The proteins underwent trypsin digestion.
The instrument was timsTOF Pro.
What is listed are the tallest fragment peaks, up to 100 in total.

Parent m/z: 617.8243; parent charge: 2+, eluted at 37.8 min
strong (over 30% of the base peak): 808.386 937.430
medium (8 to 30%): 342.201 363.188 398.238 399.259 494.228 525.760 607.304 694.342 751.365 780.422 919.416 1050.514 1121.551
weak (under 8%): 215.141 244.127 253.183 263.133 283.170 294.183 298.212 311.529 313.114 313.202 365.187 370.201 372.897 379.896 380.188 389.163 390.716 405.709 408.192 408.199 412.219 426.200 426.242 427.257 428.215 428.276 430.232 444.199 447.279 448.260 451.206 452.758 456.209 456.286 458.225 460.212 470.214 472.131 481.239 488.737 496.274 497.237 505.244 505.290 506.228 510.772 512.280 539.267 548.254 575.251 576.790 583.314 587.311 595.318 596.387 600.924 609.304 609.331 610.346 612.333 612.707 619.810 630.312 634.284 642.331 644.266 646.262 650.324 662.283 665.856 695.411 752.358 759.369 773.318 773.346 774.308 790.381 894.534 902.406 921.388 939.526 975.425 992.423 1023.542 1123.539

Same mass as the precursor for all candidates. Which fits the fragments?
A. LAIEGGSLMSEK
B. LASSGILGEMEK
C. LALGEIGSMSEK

Candidate A: LAIEGGSLMSEK. A count of matched b and y ions gives 11 for A, 3 for B and 8 for C.

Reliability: 0.99
Labelled peaks:
mz,ion
808.39,y8
937.43,y9
494.23,y4
525.76,y10²⁺
1050.51,y10
363.19,y3
751.37,y7
694.34,y6
919.42,y9-H2O
399.26,a4
1121.55,y11
298.21,b3
609.30,precursor-NH3²⁺
427.26,b4
790.38,y8-H2O
460.21,y9-H2O²⁺